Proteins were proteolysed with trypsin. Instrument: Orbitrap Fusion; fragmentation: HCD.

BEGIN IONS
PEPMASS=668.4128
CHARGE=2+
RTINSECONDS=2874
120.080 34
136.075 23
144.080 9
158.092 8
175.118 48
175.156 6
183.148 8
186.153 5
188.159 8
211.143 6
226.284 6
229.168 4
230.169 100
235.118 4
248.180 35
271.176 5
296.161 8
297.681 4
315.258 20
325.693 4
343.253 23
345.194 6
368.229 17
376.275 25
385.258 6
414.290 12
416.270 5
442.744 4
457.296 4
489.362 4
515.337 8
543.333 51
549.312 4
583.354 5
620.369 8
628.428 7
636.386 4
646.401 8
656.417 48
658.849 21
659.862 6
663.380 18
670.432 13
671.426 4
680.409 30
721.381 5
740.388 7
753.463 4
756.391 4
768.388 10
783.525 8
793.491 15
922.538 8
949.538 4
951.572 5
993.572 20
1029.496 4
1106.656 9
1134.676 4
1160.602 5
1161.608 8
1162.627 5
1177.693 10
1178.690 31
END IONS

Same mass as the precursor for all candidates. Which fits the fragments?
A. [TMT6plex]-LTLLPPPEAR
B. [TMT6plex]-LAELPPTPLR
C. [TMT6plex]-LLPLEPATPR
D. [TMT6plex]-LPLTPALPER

[TMT6plex]-LAELPPTPLR, listed as B. Series b and y, matched ions: 3 for A, 13 for B, 3 for C and 3 for D.

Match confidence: confident, 99%
Ions assigned: 175.118 = y1, 385.258 = y3, 583.354 = y5, 680.409 = y6, 793.491 = y7, 922.538 = y8, 993.572 = y9, 343.253 = b1, 414.290 = b2, 543.333 = b3, 656.417 = b4, 753.463 = b5, 951.572 = b7, 158.092 = y1-NH3, 271.176 = y2-NH3, 368.229 = y3-NH3, 663.380 = y6-NH3, 315.258 = a1, 515.337 = a3, 183.148 = int. LP-CO, 211.143 = int. LP, 296.161 = int. PPT, 230.169 = intact tag